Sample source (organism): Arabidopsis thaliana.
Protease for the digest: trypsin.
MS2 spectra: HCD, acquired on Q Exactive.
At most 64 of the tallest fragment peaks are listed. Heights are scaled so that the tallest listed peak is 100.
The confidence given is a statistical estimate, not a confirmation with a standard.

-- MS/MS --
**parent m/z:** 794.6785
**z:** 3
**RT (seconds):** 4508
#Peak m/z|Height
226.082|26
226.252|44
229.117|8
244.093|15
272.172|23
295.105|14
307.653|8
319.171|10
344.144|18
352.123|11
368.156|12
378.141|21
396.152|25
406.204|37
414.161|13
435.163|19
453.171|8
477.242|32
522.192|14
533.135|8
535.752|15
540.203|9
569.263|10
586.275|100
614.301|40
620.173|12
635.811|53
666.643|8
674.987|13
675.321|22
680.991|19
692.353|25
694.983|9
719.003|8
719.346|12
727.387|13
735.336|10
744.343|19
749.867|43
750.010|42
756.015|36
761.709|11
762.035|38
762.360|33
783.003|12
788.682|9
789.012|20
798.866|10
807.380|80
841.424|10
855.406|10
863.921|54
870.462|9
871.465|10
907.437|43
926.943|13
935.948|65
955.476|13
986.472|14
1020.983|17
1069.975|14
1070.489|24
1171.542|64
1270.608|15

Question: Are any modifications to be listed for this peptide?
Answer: Yes, record phosphorylation on S3.

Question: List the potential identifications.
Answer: ENS(ph)TGSLDDLVTDNNLHASSGR
Match probability: 0.98

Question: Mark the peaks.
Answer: y3 (319.171), y4 (406.204), y5 (477.242), y6 (614.301), y6(2+) (307.653), y7 (727.387), y8 (841.424), y9 (955.476), y10 (1070.489), y10(2+) (535.752), y11 (1171.542), y11(2+) (586.275), y12 (1270.608), y12(2+) (635.811), y13(2+) (692.353), y14(2+) (749.867), y15(2+) (807.380), y16(2+) (863.921), y17(2+) (907.437), y18(2+) (935.948), y19(2+) (986.472), y20(2+) (1069.975), b2 (244.093), y15-NH3(2+) (798.866), y16-NH3(2+) (855.406), y18-H2O(2+) (926.943), y20-H3PO4(2+) (1020.983), b2-H2O (226.082), b4-H3PO4 (414.161), prec-H2O(3+) (788.682), prec-NH3(3+) (789.012), internal-LD (229.117), internal-LDD (344.144)

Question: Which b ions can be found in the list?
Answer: b2.